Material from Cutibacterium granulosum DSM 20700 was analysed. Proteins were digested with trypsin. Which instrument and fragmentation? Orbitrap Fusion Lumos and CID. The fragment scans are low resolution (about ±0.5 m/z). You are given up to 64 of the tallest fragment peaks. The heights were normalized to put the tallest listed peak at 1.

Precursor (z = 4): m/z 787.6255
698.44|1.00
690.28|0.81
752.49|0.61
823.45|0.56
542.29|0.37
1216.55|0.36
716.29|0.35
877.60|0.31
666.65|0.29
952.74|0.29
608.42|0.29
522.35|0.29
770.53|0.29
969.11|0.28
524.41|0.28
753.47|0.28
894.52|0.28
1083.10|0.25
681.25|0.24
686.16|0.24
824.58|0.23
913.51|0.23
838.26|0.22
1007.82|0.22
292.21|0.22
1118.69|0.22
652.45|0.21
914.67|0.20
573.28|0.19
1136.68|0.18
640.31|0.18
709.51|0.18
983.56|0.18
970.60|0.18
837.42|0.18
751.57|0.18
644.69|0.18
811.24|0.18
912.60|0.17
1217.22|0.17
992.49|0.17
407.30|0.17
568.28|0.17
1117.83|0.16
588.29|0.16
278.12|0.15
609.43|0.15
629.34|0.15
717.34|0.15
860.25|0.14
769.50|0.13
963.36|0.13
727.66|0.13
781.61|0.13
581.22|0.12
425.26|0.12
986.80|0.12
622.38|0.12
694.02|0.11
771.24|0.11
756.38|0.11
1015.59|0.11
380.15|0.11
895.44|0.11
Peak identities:
407.30: y3+ +YPK
608.42: y6+ +GSG
709.51: y7+ +T
913.51: y9+ +GF
970.60: y10+ +G
573.28: b5-NH3+
1015.59: b20++ or b10-H2O+
609.43: y6+ iso1
Proposed peptide: QKVM[+15.9949]SADDAAGLIKDGDQIGFGGFTGSGYPK isolated at M+1
Est. probability: 0.35
Next best: Q[+0.9840]KVM[+15.9949]SADDAAGLIKDGDQIGFGGFTGSGYPK [0.20]; QKVM[+15.9949]SADDAAGLIKDGDQ[+0.9840]IGFGGFTGSGYPK [0.05]
Measured neutral mass: 3146.473 Da (M+1 peak)